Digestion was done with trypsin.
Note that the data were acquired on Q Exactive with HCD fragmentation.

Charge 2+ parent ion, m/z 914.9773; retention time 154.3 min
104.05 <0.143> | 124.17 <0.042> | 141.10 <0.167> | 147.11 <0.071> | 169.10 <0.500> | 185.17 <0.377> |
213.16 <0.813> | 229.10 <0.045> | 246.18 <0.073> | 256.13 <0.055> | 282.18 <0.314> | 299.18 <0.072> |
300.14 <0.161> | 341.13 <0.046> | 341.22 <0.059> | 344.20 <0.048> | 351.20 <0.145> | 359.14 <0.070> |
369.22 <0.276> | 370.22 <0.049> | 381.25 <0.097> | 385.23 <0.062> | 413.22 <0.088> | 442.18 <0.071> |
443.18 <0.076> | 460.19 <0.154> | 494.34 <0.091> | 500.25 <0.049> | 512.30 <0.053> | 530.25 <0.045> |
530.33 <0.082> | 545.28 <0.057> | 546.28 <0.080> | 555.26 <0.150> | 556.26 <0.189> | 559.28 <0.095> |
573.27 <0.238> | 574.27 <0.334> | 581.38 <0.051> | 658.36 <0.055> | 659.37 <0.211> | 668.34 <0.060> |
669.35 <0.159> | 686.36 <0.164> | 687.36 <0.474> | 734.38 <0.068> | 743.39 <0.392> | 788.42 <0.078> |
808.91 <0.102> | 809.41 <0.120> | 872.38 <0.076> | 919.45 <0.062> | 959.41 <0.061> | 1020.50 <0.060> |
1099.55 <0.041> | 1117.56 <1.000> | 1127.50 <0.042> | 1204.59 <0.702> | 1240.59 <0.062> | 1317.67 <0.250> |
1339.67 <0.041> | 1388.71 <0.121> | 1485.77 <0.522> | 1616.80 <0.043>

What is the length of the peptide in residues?
It contains 17 residues.

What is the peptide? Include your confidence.
VLMPALSPTMEEGNIVK - 0.99

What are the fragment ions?
1117.56 [y10], 213.16 [b2], 1204.59 [y11], 1485.77 [y14], 169.10 [PA internal], 743.39 [y14++], 185.17 [a2], 282.18 [PAL internal], 369.22 [PALS internal], 1317.67 [y12], 141.10 [PA-CO internal], 300.14 [MPA internal], 104.05 [Imm-M], 1388.71 [y13], 809.41 [y15++ isotope], 808.91 [y15++], 559.28 [y10++], 413.22 [LMPA internal], 530.33 [y5], 788.42 [y7], 246.18 [y2], 147.11 [y1], 734.38 [y14-H2O++], 919.45 [y8], 1020.50 [y9], 512.30 [b5], 344.20 [b3], 229.10 [MP internal], 1616.80 [y15], 1099.55 [y10-H2O]

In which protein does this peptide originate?
Dihydrolipoamide acetyltransferase component of pyruvate dehydrogenase complex (RCJMB04_17g4, Q5F3G9, Gallus gallus), residues 53 to 69; the same sequence is also encoded elsewhere (other genes: 1).